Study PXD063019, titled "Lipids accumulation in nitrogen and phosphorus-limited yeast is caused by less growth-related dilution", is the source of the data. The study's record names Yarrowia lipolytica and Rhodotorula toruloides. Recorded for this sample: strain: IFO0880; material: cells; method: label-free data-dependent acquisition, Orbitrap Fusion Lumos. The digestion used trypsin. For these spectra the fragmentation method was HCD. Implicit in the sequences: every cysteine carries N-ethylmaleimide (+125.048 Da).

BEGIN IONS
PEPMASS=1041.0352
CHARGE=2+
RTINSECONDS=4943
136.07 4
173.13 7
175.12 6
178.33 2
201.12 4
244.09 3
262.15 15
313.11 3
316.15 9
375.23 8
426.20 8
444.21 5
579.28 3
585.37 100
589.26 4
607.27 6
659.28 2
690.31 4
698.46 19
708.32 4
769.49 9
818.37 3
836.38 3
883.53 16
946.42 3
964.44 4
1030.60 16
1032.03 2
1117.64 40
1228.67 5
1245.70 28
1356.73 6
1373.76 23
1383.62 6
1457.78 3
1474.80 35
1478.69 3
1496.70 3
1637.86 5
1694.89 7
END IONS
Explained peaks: immonium Y at 136.07; a2 at 173.13; y1 at 175.12; b2 at 201.12; int DAG at 244.09; y2 at 262.15; b3 at 316.15; y3 at 375.23; b5-H2O at 426.20; b5 at 444.21; a6 at 579.28; y5 at 585.37; b6-H2O at 589.26; b6 at 607.27; b7-H2O at 690.31; y6 at 698.46; b7 at 708.32; y7 at 769.49; b8-H2O at 818.37; b8 at 836.38; y8 at 883.53; b9-H2O at 946.42; b9 at 964.44; y9 at 1030.60; precursor-H2O++ at 1032.03; y10 at 1117.64; y11-NH3 at 1228.67; y11 at 1245.70; y12-NH3 at 1356.73; y12 at 1373.76; b13 at 1383.62; y13-NH3 at 1457.78; y13 at 1474.80; b14-H2O at 1478.69; b14 at 1496.70; y14 at 1637.86; y15 at 1694.89
Call: SLDAGYTQQSFNALPLLSR (99%)
Calculated mass: 2080.0589 Da; Precursor error: -1.5 ppm; Matched intensity: 98%; Backbone bonds with an ion: 16 of 18; Protein: BY PROTMAP: gi|647402794|emb|CDR48995.1| RHTO0S22e00870g1_1 [Rhodosporidium toruloides] (FGENESH: predicted gene_15.176, A0A0K3CN26); Protein's organism: Rhodotorula toruloides; Residues whose order the peaks leave open: S1-L2, P15-L16